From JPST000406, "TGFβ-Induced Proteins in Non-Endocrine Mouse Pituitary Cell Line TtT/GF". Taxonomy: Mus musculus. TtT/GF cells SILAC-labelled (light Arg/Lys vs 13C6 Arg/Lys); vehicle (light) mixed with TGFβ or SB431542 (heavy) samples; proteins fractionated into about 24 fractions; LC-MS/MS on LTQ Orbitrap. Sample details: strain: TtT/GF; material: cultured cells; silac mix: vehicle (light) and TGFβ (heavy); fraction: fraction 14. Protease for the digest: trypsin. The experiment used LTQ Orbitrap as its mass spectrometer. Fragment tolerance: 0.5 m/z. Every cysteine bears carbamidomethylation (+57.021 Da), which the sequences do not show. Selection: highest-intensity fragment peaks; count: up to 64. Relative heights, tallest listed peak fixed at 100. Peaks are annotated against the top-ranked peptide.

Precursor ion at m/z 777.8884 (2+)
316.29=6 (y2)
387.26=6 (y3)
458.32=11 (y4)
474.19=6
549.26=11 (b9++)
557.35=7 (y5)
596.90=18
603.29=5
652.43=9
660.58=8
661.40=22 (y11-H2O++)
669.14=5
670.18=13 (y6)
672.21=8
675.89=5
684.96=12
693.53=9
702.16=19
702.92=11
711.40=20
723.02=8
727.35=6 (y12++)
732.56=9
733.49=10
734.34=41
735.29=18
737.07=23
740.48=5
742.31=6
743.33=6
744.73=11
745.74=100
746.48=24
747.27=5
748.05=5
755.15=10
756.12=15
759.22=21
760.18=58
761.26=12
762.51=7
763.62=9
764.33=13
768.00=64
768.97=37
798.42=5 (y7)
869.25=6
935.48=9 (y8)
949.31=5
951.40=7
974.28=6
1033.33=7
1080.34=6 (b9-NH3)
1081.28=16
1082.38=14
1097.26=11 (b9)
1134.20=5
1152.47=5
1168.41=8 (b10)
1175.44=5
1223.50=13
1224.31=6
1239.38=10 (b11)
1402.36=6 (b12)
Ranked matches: {"TNEQM(+15.99)HQLVAAYK(+6.02)": "very strong"}
Mods: oxidation on M5 and a heavy SILAC label on K13
Intensity explained: 16%
Bond coverage: 9 of 12
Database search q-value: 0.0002
Neutral mass: 1553.762 Da
Order not fixed by the main ion series: N2-M5